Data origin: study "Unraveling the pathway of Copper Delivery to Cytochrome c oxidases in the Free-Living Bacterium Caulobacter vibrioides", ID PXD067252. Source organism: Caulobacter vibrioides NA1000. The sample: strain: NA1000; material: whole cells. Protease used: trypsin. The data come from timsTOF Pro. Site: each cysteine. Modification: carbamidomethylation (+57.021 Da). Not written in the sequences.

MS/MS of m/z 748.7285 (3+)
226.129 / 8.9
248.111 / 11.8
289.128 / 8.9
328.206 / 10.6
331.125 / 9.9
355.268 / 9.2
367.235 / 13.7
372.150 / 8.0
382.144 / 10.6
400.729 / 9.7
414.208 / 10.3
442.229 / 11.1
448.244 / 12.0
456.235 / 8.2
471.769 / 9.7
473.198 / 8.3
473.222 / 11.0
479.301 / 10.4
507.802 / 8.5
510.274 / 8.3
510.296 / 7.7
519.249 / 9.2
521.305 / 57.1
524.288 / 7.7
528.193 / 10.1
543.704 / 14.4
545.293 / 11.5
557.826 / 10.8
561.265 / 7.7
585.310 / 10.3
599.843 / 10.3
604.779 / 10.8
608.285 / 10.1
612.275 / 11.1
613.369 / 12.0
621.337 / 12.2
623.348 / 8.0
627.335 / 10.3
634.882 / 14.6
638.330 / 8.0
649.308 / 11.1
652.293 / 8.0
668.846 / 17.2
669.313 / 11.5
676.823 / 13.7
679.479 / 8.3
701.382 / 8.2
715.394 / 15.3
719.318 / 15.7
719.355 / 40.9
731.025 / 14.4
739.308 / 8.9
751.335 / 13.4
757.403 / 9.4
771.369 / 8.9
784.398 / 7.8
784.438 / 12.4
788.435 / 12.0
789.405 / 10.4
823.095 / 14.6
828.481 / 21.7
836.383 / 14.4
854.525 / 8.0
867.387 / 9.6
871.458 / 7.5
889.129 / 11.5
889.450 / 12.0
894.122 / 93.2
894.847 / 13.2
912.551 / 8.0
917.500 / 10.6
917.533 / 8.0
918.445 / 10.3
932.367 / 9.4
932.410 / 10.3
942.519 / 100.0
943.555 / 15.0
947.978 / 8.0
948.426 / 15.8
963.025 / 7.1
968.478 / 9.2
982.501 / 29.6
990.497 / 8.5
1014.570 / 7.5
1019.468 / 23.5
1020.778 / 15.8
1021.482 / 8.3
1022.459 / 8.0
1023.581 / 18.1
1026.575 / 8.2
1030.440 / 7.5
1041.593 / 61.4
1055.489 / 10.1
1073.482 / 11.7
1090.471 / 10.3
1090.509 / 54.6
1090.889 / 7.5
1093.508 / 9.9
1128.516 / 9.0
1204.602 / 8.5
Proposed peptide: KIISESGLNVIAANDLSDGAEK - strong, 90%
Formula: C95H162N26O36
Calculated monoisotopic mass: 2243.1645 Da
Share of listed intensity explained: 33%
Backbone bonds with an ion: 10 of 21
Protein match: Succinate--CoA ligase [ADP-forming] subunit beta (sucC, B8GYZ1)
Protein positions: 369-390
Species: Caulobacter vibrioides
Ions assigned:
m/z 519.249: y5
m/z 719.355: y7
m/z 948.426: y9
m/z 1019.468: y10
m/z 1090.509: y11
m/z 355.268: b3
m/z 715.394: b7
m/z 828.481: b8
m/z 942.519: b9
m/z 471.769: b9^2+
m/z 1041.593: b10
m/z 521.305: b10^2+
m/z 613.369: b12^2+
m/z 1073.482: y11-17
m/z 1023.581: b10-18
m/z 331.125: int. SDGA
m/z 372.150: int. AAND